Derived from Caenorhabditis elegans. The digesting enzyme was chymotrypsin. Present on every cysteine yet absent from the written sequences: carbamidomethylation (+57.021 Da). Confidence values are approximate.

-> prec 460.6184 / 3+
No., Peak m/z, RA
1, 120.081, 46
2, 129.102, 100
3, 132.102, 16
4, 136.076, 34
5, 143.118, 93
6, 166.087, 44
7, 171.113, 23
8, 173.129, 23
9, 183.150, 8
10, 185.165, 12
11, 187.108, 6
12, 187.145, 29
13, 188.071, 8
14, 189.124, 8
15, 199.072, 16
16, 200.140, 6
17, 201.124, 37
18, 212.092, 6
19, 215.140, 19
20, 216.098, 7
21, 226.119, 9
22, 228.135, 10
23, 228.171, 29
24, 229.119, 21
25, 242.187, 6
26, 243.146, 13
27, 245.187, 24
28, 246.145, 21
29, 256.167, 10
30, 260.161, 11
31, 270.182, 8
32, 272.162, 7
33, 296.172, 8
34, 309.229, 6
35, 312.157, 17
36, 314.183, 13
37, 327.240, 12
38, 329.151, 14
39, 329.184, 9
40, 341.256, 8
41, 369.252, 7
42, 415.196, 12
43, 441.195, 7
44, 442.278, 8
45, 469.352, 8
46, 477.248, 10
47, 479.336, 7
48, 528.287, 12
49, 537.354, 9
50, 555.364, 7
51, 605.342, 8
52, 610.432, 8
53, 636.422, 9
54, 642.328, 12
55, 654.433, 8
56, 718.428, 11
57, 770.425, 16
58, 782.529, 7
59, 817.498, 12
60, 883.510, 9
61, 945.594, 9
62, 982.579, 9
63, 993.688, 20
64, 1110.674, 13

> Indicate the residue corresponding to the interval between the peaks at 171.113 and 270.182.
Between the peaks lies a gap of 99.069, matching valine (V), for which the residue mass is 99.068.

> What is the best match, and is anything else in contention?
GLVKVIKNKAYF (confidence 0.99)

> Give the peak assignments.
120.081 [immonium F] | 136.076 [immonium Y] | 143.118 [a2] | 166.087 [y1] | 171.113 [b2] | 242.187 [a3] | 270.182 [b3] | 314.183 [internal-NKA] | 327.240 [internal-VKV] | 329.151 [y2] | 341.256 [internal-LVK] | 442.278 [internal-KNKA] | 469.352 [internal-KVIK] | 477.248 [internal-NKAY] | 479.336 [b5-H2O] | 528.287 [y4] | 610.432 [b6] | 642.328 [y5] | 770.425 [y6] | 883.510 [y7] | 982.579 [y8] | 1110.674 [y9]

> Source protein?
Large ribosomal subunit protein uL18 (rpl-5, P49405), residues 2 to 13.

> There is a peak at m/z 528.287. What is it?
At m/z 528.287 the ion is y4, which denotes the last 4 residues (KAYF), charge 1+.